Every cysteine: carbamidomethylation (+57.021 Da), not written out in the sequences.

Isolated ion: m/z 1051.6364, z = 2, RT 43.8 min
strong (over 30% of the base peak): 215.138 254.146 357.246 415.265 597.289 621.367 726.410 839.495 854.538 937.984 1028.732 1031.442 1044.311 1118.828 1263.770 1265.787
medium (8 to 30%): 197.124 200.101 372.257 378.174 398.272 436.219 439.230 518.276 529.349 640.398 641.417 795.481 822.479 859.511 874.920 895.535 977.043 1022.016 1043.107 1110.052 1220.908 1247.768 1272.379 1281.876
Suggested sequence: unidentified

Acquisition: Sample organism: Homo sapiens. Digest: trypsin. The instrument in this experiment was 6550 iFunnel Q-TOF LC/MS.